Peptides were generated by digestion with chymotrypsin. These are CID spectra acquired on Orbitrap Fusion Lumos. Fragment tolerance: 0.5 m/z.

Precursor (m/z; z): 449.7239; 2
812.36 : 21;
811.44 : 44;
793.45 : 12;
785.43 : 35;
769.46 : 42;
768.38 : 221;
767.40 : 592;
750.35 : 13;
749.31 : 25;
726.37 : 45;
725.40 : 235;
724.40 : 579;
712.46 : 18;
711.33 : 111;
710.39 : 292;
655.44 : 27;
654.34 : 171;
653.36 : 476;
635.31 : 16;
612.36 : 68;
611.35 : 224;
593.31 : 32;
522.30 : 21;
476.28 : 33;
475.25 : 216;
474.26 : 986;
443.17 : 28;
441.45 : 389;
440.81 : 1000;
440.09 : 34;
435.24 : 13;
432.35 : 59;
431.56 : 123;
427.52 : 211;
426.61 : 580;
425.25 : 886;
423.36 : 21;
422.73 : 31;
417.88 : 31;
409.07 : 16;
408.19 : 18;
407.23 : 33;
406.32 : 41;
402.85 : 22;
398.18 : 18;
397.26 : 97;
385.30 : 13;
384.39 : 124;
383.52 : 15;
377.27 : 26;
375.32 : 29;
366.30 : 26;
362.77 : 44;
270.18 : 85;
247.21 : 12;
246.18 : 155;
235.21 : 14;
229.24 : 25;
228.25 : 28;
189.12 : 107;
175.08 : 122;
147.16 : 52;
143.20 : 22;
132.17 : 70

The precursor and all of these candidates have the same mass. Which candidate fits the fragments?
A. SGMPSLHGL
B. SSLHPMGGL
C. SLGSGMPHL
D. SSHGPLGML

B.

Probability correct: 0.99
Fragment assignments: y1 +L (132.17), y2 +G (189.12), y3 +G (246.18), y4 +M (377.27), y5 +P (474.26), y6 +H (611.35), y7 +L (724.40), y7 2+ (362.77), y8 +S (811.44), y8 2+ (406.32), b2 +SS (175.08), b4 +LH (425.25), b5 +P (522.30), b6 +M (653.36), b7 +G (710.39), b8 +G (767.40), b8 2+ (384.39), y3-H2O (228.25), y6-H2O (593.31), y8-H2O (793.45), b3-H2O (270.18), b6-H2O (635.31), b8-H2O (749.31), a2 (147.16), a4 or y8-H2O 2+ (397.26), precursor-H2O 2+ (440.81), y5 isotope (475.25), y6 isotope (612.36), b6 isotope (654.34), b7 isotope (711.33), y7 isotope (725.40), b8-H2O isotope (750.35), b8 isotope (768.38), y8 isotope (812.36)